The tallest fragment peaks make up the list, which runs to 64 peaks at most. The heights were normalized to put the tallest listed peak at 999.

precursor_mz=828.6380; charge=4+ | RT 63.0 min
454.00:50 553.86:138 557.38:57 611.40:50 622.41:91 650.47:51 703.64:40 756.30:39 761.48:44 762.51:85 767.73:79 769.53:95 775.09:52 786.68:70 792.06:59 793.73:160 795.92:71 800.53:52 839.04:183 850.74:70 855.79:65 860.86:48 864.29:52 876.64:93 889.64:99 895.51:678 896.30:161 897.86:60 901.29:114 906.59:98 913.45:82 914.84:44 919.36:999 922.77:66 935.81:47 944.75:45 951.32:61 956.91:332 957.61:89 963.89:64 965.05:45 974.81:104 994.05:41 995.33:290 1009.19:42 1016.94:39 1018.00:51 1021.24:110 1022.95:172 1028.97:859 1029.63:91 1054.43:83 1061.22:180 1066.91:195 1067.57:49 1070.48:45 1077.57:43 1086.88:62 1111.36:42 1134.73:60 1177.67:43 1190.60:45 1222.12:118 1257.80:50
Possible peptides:
* LNTDIAGLASAIDM(+15.99)STNYNSDSLHFSNVFR with a sodium ion in place of a proton (+21.982 Da); the site is not settled: 90%
Precursor neutral mass: 3310.523 Da
Annotated peaks: {"553.86": "y_9^2", "557.38": "b_5", "622.41": "y_5", "762.51": "y_19^3", "769.53": "y_6", "793.73": "y_13^2", "839.04": "y_22^3", "876.64": "y_23^3", "889.64": "y_7-17 or y_24-18^3", "895.51": "y_24^3", "901.29": "y_15^2", "906.59": "y_7", "919.36": "y_25^3", "944.75": "y_16^2", "956.91": "y_26^3", "995.33": "y_27^3", "1018.00": "y_17^2", "1028.97": "y_28^3", "1222.12": "y_21^2", "1257.80": "y_22^2"}

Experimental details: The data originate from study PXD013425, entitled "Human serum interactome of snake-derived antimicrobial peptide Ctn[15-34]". The sample is from Homo sapiens. For digestion, trypsin was used. Recorded with CID fragmentation (instrument: LTQ Orbitrap Velos). Fragments were measured at unit resolution, so match them within 0.5 m/z.